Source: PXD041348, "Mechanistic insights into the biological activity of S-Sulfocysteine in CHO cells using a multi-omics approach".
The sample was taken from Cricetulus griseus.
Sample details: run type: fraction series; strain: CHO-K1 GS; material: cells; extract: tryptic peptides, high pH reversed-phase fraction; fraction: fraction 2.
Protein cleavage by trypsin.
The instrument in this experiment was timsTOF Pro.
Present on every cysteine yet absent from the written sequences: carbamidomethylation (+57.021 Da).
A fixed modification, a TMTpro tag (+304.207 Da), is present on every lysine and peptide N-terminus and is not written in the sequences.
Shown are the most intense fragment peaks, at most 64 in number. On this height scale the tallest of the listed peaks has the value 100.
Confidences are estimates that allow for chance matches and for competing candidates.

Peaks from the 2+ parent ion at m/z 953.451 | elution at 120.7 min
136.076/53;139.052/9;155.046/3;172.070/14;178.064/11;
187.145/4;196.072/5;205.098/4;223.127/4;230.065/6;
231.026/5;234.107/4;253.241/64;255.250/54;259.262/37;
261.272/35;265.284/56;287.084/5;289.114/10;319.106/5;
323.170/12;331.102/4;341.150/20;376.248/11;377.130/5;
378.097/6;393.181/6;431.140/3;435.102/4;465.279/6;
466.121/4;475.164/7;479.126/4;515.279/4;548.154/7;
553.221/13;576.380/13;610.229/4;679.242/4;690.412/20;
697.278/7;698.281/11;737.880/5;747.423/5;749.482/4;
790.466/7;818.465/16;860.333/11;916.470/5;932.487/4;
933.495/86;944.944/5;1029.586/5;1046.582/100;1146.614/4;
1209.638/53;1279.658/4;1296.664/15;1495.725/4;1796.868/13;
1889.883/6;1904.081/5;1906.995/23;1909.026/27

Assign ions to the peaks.
y3 +CTL	393.181
y4 +C	553.221
y5 +G	610.229
y6 +S	697.278
y7 +Y	860.333
b1 +A	376.248
b4 +SLN	690.412
b5 +G	747.423
b6 +A	818.465
b7 +D	933.495
b8 +I	1046.582
b9 +Y	1209.638
b10 +S	1296.664
y6-H2O	679.242
b7-NH3	916.470
b10-NH3	1279.658
b12-H2O	1495.725
p-NH3 2+	944.944
internal NG	172.070
imm. Y	136.076

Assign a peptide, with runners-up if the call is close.
ASLNGADIYSGCCTL [99%]

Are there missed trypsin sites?
It has none.

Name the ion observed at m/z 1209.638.
The m/z 1209.638 peak is b9, meaning the first 9 residues (ASLNGADIY), charge 1+.

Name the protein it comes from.
Heterogeneous nuclear ribonucleoprotein L (Hnrnpl, A0A8C2L885), residues 248 to 262; number of other genes with the same peptide: 1.

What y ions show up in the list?
y3, y4, y5, y6 and y7.